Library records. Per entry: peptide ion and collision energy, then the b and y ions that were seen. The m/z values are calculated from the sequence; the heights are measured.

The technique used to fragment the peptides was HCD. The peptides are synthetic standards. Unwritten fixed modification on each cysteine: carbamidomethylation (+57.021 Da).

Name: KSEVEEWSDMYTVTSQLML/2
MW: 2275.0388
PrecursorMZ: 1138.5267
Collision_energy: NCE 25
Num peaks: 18
263.142 91 y2
376.226 74 y3
504.285 59 y4
573.288 103 b5
591.317 69 y5
692.365 112 y6
702.330 109 b6
743.314 91 b12++
792.848 132 b13++
843.372 263 b14++
888.410 176 b7
950.917 267 b16++
975.442 95 b8
1007.459 999 b17++
1072.979 302 b18++
1221.509 93 b10
1384.573 133 b11
1584.689 88 b13

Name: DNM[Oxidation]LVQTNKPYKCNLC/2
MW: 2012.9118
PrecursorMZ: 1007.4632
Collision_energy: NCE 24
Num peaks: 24
179.048 93 y1
230.077 100 b2
377.113 472 b3
490.197 432 b4
566.206 223 y4
589.265 433 b5
694.301 187 y5
713.334 99 y11++
717.324 132 b6
804.879 98 b13++
818.371 132 b7
861.901 327 b14++
892.928 212 y14++
918.443 999 b15++
932.414 99 b8
949.950 758 y15++
954.417 768 y7
1060.509 111 b9
1082.512 244 y8
1196.555 183 y9
1297.603 174 y10
1425.661 366 y11
1448.720 113 b12
1524.730 210 y12

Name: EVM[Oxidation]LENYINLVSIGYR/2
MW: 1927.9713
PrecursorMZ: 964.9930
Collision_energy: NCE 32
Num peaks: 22
175.119 147 y1
229.118 109 b2
338.182 63 y2
376.154 484 b3
395.204 574 y3
489.238 122 b4
508.288 219 y4
595.320 890 y5
618.280 77 b5
694.388 397 y6
732.323 25 b6
807.472 259 y7
895.387 90 b7
921.515 934 y8
1008.471 16 b8
1034.599 818 y9
1197.663 512 y10
1235.598 37 b10
1311.706 999 y11
1440.748 639 y12
1553.832 368 y13
1700.868 10 y14

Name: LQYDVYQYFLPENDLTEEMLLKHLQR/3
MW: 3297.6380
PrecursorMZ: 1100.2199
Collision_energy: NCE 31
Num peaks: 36
175.119 109 y1
242.150 533 b2
303.178 64 y2
341.211 27 y5++
405.213 108 b3
416.262 96 y3
520.240 160 b4
553.320 337 y4
619.309 111 b5
681.415 197 y5
699.382 20 y11++
755.924 33 y12++
782.372 61 b6
794.500 95 y6
813.438 21 y13++
870.459 82 y14++
907.584 54 y7
910.430 42 b7
934.980 24 y15++
983.507 999 y16++
1040.049 309 y17++
1073.494 45 b8
1113.583 204 y18++
1167.667 72 y9
1195.115 187 y19++
1220.562 20 b9
1259.144 95 y20++
1296.709 65 y10
1340.676 174 y21++
1390.210 27 y22++
1397.757 66 y11
1510.841 68 y12
1529.255 59 y24++
1625.868 27 y13
1739.911 18 y14
1966.006 130 y16

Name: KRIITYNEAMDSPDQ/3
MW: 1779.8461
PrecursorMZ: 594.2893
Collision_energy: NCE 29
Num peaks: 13
147.076 999 y1
262.103 134 y2
359.156 252 y3
446.188 46 y4
509.788 88 b8++
511.371 64 b4
545.306 256 b9++
610.826 124 b10++
668.340 318 b11++
711.856 324 b12++
760.382 144 b13++
817.896 450 b14++
1018.568 49 b8

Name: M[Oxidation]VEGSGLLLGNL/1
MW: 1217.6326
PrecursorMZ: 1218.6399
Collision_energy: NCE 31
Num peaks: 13
246.145 58 y2
247.111 465 b2
303.166 89 y3
376.154 497 b3
416.250 139 y4
433.175 172 b4
520.207 202 b5
529.334 182 y5
577.229 442 b6
690.313 999 b7
803.397 808 b8
916.481 297 b9
973.502 66 b10

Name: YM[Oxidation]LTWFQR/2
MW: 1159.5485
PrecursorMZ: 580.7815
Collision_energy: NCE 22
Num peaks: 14
175.119 52 y1
303.178 66 y2
311.106 681 b2
424.190 242 b3
450.246 211 y3
499.250 106 y7++
525.238 132 b4
636.325 305 y4
711.317 35 b5
737.373 478 y5
850.457 999 y6
858.385 75 b6
986.444 8 b7
997.492 62 y7

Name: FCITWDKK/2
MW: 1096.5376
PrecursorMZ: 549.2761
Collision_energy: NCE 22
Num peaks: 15
147.113 140 y1
275.208 734 y2
308.106 931 b2
390.235 62 y3
395.727 18 y6++
421.190 238 b3
475.742 332 y7++
522.238 115 b4
576.314 140 y4
677.362 561 y5
708.317 36 b5
790.446 999 y6
823.344 384 b6
950.476 112 y7
951.439 72 b7

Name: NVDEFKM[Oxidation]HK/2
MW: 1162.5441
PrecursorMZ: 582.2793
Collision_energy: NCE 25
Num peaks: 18
147.113 548 y1
214.119 401 b2
284.172 141 y2
329.146 428 b3
418.210 93 y6++
431.207 284 y3
458.188 197 b4
475.724 507 y7++
509.227 252 b8++
525.258 431 y8++
559.302 201 y4
605.257 70 b5
706.370 397 y5
733.352 102 b6
835.413 411 y6
880.387 158 b7
950.440 999 y7
1017.446 380 b8

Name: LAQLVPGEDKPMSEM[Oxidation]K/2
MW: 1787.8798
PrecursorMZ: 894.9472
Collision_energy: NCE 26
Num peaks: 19
147.113 5 y1
185.128 9 b2
294.148 25 y2
313.187 239 b3
426.271 345 b4
525.340 321 b5
622.392 11 b6
632.781 95 y11++
682.315 47 y12++
738.316 63 y6
738.857 19 y13++
802.887 29 y14++
866.411 74 y7
981.438 19 y8
1167.502 23 y10
1264.555 999 y11
1363.623 63 y12
1476.707 11 y13
1495.746 12 b14

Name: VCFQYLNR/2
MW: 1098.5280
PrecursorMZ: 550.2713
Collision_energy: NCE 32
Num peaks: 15
175.119 94 y1
260.106 441 b2
289.162 107 y2
347.188 5 y5++
402.246 155 y3
407.175 32 b3
420.722 12 y6++
500.737 86 y7++
535.233 10 b4
565.309 379 y4
693.368 395 y5
698.297 6 b5
811.381 1 b6
840.436 999 y6
1000.467 196 y7

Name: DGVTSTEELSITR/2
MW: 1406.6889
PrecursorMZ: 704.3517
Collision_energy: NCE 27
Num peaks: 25
173.056 138 b2
175.119 92 y1
272.124 672 b3
276.167 205 y2
373.172 536 b4
389.251 144 y3
460.204 61 b5
474.753 64 y8++
476.283 457 y4
518.269 20 y9++
561.251 24 b6
568.793 181 y10++
589.367 282 y5
618.328 29 y11++
646.838 6 y12++
690.294 30 b7
718.409 381 y6
819.337 49 b8
847.452 482 y7
932.421 25 b9
948.500 567 y8
1019.453 8 b10
1035.532 829 y9
1136.579 999 y10
1235.648 7 y11